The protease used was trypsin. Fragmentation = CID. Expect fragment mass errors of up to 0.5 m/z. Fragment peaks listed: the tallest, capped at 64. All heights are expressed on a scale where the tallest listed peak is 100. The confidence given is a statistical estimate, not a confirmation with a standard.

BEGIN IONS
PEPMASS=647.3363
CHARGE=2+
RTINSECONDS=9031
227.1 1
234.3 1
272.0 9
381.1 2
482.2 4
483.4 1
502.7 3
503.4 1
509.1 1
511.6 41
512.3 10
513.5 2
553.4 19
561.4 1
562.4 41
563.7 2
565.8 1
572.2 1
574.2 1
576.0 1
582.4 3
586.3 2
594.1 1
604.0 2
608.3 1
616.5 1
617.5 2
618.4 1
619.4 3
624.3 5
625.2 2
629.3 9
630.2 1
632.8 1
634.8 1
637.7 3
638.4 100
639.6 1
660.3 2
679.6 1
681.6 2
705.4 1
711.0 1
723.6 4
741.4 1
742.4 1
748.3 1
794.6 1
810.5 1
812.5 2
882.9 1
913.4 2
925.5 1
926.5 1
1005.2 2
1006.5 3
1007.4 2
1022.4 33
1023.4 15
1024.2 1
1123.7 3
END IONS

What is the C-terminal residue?
K, that is, lysine.

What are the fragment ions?
b3 272.0; y4 482.2; y4 isotope 483.4; y10-H2O²⁺ 502.7; y10²⁺ 511.6; y5 or y11-H2O²⁺ 553.4; y11²⁺ 562.4; y6 624.3; y6 isotope 625.2; precursor-H2O²⁺ 638.4; b10 913.4; y10 1022.4; y10 isotope 1023.4; y11 1123.7

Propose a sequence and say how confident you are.
1. GLTPDSVAATFSK | 99%